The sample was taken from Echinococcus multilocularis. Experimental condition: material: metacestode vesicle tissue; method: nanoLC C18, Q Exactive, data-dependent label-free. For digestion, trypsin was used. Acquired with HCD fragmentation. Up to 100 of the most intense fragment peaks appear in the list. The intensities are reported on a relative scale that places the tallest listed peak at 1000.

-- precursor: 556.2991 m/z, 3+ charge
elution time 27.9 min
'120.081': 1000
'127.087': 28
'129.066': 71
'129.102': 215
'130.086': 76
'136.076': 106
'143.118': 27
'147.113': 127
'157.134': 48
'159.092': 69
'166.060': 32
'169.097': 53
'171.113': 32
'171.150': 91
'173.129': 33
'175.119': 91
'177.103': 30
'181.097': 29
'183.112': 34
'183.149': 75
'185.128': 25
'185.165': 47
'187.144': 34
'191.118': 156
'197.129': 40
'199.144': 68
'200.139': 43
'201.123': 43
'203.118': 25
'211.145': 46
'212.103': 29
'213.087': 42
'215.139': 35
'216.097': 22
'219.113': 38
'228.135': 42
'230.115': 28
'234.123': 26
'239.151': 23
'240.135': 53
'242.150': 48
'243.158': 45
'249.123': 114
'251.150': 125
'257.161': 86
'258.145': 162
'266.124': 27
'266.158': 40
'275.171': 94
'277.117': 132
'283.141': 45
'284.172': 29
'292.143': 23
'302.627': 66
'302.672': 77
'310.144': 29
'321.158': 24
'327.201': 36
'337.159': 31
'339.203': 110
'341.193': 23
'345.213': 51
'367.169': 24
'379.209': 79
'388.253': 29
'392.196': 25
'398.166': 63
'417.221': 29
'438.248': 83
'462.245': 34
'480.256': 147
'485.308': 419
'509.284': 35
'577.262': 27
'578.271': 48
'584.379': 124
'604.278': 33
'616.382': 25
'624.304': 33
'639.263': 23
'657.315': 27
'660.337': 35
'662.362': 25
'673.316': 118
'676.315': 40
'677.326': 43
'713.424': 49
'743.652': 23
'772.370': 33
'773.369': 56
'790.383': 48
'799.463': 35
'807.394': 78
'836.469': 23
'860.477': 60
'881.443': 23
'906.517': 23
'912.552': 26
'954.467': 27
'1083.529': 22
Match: LHQTPTEFEVPIQK
Chance of being right: 0.99
Intensity explained: 56%
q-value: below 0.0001
Observed mass: 1665.875 Da
Residues the ladder does not order: L1-H2, P5-E7
Peaks accounted for:
  147.113 y1
  275.171 y2
  388.253 y3
  485.308 y4
  243.158 y4 2+
  584.379 y5
  713.424 y6
  860.477 y7
  251.150 b2
  379.209 b3
  480.256 b4
  807.394 b7
  954.467 b8
  129.102 y1-H2O
  130.086 y1-NH3
  257.161 y2-H2O
  258.145 y2-NH3
  462.245 b4-H2O
  660.337 b6-H2O
  790.383 b7-NH3
  183.149 int PI-CO
  197.129 int VP
  211.145 int PI
  212.103 int QT-H2O
  230.115 int QT
  242.150 int IQ
  249.123 int EF-CO
  266.124 int HQ
  277.117 int EF
  339.203 int PIQ
  367.169 int HQT
  120.081 imm. F